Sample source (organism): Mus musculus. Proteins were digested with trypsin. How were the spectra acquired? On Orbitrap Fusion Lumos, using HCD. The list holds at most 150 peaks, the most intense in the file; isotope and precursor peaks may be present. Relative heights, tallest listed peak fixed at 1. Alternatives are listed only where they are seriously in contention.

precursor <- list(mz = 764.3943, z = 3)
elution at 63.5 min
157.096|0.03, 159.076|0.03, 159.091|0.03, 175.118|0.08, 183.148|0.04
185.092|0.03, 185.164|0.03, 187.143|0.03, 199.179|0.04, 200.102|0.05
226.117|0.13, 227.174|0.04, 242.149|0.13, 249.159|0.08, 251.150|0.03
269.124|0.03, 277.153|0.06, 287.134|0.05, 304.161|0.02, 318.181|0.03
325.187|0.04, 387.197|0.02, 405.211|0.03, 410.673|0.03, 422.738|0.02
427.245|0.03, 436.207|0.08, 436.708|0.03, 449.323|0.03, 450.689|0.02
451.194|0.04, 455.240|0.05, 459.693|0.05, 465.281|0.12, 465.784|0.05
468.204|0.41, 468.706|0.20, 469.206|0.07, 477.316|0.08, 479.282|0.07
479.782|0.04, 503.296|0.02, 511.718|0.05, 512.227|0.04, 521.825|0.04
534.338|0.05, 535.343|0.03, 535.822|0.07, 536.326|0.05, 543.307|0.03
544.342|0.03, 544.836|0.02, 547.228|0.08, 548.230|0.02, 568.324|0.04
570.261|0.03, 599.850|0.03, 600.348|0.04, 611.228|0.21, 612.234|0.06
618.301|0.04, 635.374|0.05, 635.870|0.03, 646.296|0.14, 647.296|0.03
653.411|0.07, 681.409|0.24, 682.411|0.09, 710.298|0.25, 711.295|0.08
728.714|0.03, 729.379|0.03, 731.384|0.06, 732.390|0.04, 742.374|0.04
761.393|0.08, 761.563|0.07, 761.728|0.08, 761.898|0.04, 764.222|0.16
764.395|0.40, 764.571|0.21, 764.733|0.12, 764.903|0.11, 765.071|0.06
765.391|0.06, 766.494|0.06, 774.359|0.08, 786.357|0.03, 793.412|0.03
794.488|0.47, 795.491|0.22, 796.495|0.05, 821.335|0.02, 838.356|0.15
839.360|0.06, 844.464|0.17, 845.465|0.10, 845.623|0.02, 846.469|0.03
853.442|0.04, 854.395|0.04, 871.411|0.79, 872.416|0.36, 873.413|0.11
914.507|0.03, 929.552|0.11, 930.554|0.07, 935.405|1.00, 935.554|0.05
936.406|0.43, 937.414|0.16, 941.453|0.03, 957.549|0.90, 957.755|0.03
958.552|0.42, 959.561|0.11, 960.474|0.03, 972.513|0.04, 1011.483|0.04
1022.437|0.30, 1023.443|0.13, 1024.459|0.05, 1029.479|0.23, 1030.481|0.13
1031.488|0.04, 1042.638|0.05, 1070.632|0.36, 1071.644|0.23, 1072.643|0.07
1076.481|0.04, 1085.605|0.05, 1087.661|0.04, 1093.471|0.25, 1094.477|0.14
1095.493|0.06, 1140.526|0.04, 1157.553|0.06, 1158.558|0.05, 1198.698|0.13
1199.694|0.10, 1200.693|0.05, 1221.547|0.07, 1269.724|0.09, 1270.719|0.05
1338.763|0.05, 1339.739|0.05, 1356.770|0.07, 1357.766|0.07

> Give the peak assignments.
  175.118 y1 +R
  304.161 y2 +E
  451.194 y3 +M(ox)
  611.228 y4 +C(cam)
  710.298 y5 +V
  838.356 y6 +Q
  935.405 y7 +P
  468.204 y7 2+
  1022.437 y8 +S
  511.718 y8 2+
  1093.471 y9 +A
  1221.547 y10 +Q
  227.174 b2 +LL
  477.316 b4 +LH
  534.338 b5 +G
  681.409 b6 +F
  794.488 b7 +I
  957.549 b8 +Y
  479.282 b8 2+
  1070.632 b9 +L
  535.822 b9 2+
  1198.698 b10 +Q
  599.850 b10 2+
  1269.724 b11 +A
  635.374 b11 2+
  1356.770 b12 +S
  287.134 y2-NH3
  387.197 y3-CH4SO
  547.228 y4-CH4SO
  646.296 y5-CH4SO
  821.335 y6-NH3
  410.673 y6-H2O 2+
  871.411 y7-CH4SO
  436.207 y7-CH4SO 2+
  459.693 y7-NH3 2+
  1029.479 y9-CH4SO
  1338.763 b12-H2O
  1339.739 b12-NH3
  199.179 a2
  449.323 a4
  653.411 a6
  766.494 a7
  929.552 a8
  1042.638 a9
  764.395 p 3+
  157.096 internal SP-CO
  159.076 internal AS
  185.092 internal SP
  200.102 internal QA
  226.117 internal PQ
  242.149 internal LQ
  249.159 internal IY-CO
  251.150 internal LH
  277.153 internal IY
  318.181 internal GFI
  325.187 internal PQV
  405.211 internal YLQ
  455.240 internal LHGF
  436.708 y7-CH4SO 2+ isotope
  468.706 y7 2+ isotope
  469.206 y7 2+ 2nd isotope
  479.782 b8 2+ isotope
  535.343 b5 isotope
  536.326 b9 2+ isotope
  548.230 y4-CH4SO isotope
  600.348 b10 2+ isotope
  612.234 y4 isotope
  635.870 b11 2+ isotope
  647.296 y5-CH4SO isotope
  682.411 b6 isotope
  711.295 y5 isotope
  764.733 p 3+ isotope
  765.071 p 3+ 2nd isotope
  795.491 b7 isotope
  796.495 b7 2nd isotope
  839.360 y6 isotope
  872.416 y7-CH4SO isotope
  873.413 y7-CH4SO 2nd isotope
  930.554 a8 isotope
  936.406 y7 isotope
  937.414 y7 2nd isotope
  958.552 b8 isotope
  959.561 b8 2nd isotope
  1023.443 y8 isotope
  1030.481 y9-CH4SO isotope
  1031.488 y9-CH4SO 2nd isotope
  1071.644 b9 isotope
  1072.643 b9 2nd isotope
  1094.477 y9 isotope
  1199.694 b10 isotope
  1200.693 b10 2nd isotope
  1270.719 b11 isotope
  1357.766 b12 isotope

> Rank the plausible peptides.
LLLHGFIYLQASPQVC(cam)M(ox)ER (confidence 99%)

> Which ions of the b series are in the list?
b2, b4, b5, b6, b7, b8, b9, b10, b11 and b12.